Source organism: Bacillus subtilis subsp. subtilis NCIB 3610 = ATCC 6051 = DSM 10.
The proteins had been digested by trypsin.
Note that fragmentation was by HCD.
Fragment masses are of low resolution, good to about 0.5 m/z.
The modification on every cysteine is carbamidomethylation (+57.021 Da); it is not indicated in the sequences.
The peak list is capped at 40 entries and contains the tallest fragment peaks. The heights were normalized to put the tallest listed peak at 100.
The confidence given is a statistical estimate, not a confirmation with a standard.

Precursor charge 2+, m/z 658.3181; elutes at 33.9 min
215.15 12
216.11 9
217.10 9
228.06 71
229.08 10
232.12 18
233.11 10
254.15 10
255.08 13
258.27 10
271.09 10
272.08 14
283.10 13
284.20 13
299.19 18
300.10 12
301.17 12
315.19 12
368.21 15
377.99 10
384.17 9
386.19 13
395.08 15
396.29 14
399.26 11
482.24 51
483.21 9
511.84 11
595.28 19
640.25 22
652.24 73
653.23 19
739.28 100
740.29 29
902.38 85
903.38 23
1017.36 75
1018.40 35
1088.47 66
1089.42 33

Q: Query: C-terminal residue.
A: That is arginine (R).

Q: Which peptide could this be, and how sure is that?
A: GGIADYSGISYGR 0.99

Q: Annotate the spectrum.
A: 215.15 y2-NH3 | 228.06 b3 | 232.12 y2 | 271.09 a4 | 299.19 b4 | 386.19 a5 | 395.08 y3 | 482.24 y4 | 483.21 y4 iso1 | 595.28 y5 | 652.24 y6 | 653.23 y6 iso1 | 739.28 y7 | 740.29 y7 iso1 | 902.38 y8 | 1017.36 y9 | 1018.40 y9 iso1 | 1088.47 y10 | 1089.42 y10 iso1

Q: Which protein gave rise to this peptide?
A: Assimilatory nitrate reductase catalytic subunit (nasC, P42434), residues 529 to 541.